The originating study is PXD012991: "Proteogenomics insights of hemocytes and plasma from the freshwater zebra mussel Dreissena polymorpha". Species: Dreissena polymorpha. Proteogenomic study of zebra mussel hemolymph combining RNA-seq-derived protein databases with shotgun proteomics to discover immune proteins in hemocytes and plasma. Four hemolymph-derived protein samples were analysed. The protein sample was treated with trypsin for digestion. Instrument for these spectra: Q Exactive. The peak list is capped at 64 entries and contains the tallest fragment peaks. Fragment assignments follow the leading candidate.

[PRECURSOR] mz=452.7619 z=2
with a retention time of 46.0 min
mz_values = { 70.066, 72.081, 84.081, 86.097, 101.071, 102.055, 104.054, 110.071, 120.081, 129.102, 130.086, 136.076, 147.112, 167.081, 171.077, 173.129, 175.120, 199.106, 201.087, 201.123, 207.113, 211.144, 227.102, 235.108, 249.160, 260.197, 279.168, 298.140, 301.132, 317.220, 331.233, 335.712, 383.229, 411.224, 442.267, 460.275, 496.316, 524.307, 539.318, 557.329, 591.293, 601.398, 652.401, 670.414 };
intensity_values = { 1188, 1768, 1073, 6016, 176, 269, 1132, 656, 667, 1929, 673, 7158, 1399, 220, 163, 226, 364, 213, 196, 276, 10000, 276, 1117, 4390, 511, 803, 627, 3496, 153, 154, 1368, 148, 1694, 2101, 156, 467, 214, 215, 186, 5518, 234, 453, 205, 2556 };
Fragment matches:
mz,ion
70.066,immonium P
84.081,immonium K-NH3
86.097,immonium L/I
102.055,immonium E
129.102,y_1-H2O
130.086,y_1-NH3
136.076,immonium Y
147.112,y_1
199.106,PE-CO internal
201.087,EA internal
207.113,a_2
211.144,LP internal
227.102,PE internal
235.108,b_2
260.197,y_2
279.168,y_5++
298.140,PEA internal
331.233,y_3
335.712,y_6++
411.224,LPEA internal
442.267,y_4-H2O
460.275,y_4
539.318,y_5-H2O
557.329,y_5
652.401,y_6-H2O
670.414,y_6
Possible peptides:
1. AYLPEAIK | 99%
Chemical formula: C43H69N9O12
Monoisotopic mass: 903.5066 Da
Precursor error: +3.0 ppm
Share of listed intensity explained: 85%
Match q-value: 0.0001
Source protein: Signal peptidase complex subunit 1 (DPMN_119604, A0A9D4JS31)
Protein's organism: Dreissena polymorpha
Measured neutral mass: 903.509 Da
Stretches of unproven order: A1-Y2